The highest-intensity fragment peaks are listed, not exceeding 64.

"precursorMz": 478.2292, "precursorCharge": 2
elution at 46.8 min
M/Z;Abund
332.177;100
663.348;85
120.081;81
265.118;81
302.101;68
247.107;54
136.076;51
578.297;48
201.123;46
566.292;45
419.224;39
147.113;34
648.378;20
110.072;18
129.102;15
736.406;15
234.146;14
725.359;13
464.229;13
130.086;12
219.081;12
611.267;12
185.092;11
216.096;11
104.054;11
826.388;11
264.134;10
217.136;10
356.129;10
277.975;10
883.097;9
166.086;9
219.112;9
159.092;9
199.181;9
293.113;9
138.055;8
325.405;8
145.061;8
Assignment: EYPFGQSK
Assignment confidence: 0.99
PTMs: none
Molecular formula: C44H62N10O14
Calculated monoisotopic mass: 954.4447 Da
Mass error: -0.9 ppm
Explained intensity: 55%
Cleavages seen: 5 of 7
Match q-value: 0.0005
Order taken from the database: E1-Y2, G5-Q6
Ions assigned: imm. F (120.081); y1-H2O (129.102); y1-NH3 (130.086); imm. Y (136.076); y1 (147.113); internal-QS (216.096); y2 (234.146); a2 (265.118); b2 (293.113); y6 2+ (332.177); y4 (419.224); y5 (566.292); y6 (663.348)

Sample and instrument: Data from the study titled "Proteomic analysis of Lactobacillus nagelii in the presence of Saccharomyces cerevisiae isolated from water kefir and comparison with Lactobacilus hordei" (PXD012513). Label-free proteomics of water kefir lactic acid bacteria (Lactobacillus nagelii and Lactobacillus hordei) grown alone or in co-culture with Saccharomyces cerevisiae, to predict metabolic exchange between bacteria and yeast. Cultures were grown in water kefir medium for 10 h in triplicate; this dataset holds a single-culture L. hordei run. Recorded for this sample: organism: Liquorilactobacillus hordei; strain: TMW 1.1822; material: whole culture cells; treatment: none (single culture); time: 10 hour; medium: water kefir medium. The sample was digested using trypsin. These are HCD spectra acquired on Q Exactive HF.